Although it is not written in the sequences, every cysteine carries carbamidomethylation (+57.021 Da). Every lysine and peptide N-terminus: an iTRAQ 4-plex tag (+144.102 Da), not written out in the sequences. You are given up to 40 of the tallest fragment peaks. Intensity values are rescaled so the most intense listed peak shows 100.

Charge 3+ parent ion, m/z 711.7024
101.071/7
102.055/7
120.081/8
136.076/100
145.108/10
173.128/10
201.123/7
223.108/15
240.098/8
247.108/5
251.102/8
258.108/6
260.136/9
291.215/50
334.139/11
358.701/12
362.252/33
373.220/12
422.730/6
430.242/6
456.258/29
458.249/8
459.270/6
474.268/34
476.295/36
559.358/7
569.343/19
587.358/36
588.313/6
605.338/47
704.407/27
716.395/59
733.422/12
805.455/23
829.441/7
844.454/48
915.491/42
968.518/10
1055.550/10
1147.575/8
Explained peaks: 291.215 (y1+ +K), 362.252 (y2+ +A), 476.295 (y3+ +N), 605.338 (y4+ +E), 704.407 (y5+ +V), 805.455 (y6+ +T), 968.518 (y7+ +Y), 1055.550 (y8+ +S), 260.136 (b1+ +D), 373.220 (b2+ +L), 474.268 (b3+ +T), 587.358 (b4+ +L), 716.395 (b5+ +E), 844.454 (b6+ +Q), 915.491 (b7+ +A), 459.270 (y3-NH3+), 588.313 (y4-NH3+), 456.258 (b3-H2O+), 569.343 (b4-H2O+), 1147.575 (b9-H2O+), 559.358 (a4+), 173.128 (TV-CO internal), 201.123 (TV internal), 223.108 (YS-CO internal), 240.098 (EQ-H2O internal), 251.102 (YS internal), 258.108 (EQ internal), 101.071 (imm. Q), 102.055 (imm. E), 136.076 (imm. Y), 145.108 (cleaved tag)
Interpretation: DLTLEQAYSYTVENAK, 99%
Modified residues: only the fixed ones | Chemical formula: C89[13C]6H149N21[15N]2O32 | Calculated mass: 2132.0881 Da | Matched intensity: 91% | Bond coverage: 15 of 15 | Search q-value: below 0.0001 | From protein: Tryptophan--tRNA ligase, cytoplasmic (Wars1, P32921) | Measured neutral mass: 2132.085 Da | Order not fixed by the main ion series: none

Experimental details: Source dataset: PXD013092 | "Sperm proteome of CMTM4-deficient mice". Sample source (organism): Mus musculus. The sample: material: sperm; itraq mix: Cmtm4 knockout and wild type. Protease used: trypsin. The peptides were measured on Q Exactive.